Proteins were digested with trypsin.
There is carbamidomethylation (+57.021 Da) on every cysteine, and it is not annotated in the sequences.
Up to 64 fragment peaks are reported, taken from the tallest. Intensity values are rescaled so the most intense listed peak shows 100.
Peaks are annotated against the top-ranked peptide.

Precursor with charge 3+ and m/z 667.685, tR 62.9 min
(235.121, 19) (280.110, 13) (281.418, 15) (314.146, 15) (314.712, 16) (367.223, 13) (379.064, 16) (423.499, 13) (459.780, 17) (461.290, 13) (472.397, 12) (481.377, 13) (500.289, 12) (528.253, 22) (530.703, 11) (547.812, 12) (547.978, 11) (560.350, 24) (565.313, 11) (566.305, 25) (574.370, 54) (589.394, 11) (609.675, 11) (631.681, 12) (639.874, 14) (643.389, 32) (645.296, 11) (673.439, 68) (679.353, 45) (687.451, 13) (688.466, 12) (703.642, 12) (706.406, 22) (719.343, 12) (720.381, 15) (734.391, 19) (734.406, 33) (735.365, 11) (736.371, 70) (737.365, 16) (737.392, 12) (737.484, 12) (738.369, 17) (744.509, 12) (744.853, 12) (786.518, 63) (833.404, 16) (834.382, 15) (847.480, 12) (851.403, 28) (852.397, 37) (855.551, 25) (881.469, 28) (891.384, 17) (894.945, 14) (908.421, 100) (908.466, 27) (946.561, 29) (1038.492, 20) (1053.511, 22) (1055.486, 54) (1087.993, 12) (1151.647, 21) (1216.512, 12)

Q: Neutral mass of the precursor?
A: With 1.00728 as the proton mass, (m/z − 1.00728) × 3 = 2000.033 Da.

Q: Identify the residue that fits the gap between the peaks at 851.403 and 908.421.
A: gap=57.018; residue=glycine (G); residue mass=57.021

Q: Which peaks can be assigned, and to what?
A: int LPHL at 461.290, int LLLC at 500.289, y9²⁺ at 528.253, b5 at 560.350, y4 at 565.313, int PHLLL at 574.370, b6 at 673.439, y5 at 679.353, y6-NH3 at 719.343, int PHLLLC at 734.406, y6 at 736.371, b7 at 786.518, y7-H2O at 833.404, y7-NH3 at 834.382, y7 at 851.403, y8-NH3 at 891.384, y15²⁺ at 894.945, y8 at 908.421, b8 at 946.561, y9 at 1055.486

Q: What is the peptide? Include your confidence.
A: VLPHLLLCFGDGNQYVR
Confidence in the match: very high, 99%

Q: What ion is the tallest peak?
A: At m/z 908.421: y8, corresponding to the last 8 residues (GDGNQYVR), charge 1+.

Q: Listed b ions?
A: b5, b6, b7 and b8.

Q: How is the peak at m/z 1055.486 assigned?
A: For m/z 1055.486, the assignment is y9: the last 9 residues (FGDGNQYVR), charge 1+.

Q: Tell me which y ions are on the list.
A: y4, y5, y6, y7, y8, y9 and y15.